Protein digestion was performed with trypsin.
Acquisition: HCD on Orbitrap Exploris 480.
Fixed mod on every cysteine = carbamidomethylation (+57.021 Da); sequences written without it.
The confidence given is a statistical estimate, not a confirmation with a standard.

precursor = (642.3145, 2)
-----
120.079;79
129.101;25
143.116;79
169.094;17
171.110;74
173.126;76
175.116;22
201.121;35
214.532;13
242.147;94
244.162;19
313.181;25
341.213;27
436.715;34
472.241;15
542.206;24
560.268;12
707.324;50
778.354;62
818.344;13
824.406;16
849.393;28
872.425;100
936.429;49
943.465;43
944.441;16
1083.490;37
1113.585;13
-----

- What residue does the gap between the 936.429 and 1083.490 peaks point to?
  Gap 147.061: phenylalanine (F), residue mass 147.068.

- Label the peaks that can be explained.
  175.116 [y1], 707.324 [y6], 778.354 [y7], 849.393 [y8], 936.429 [y9], 1083.490 [y10], 201.121 [b2], 173.126 [a2], 120.079 [imm. F]

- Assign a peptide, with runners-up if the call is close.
  SLFSAASTTQDR, confident, 99%

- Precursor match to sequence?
  Calc. m/z 642.3149, error -0.7 ppm.

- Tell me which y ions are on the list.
  y1, y6, y7, y8, y9 and y10.

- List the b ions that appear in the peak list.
  b2.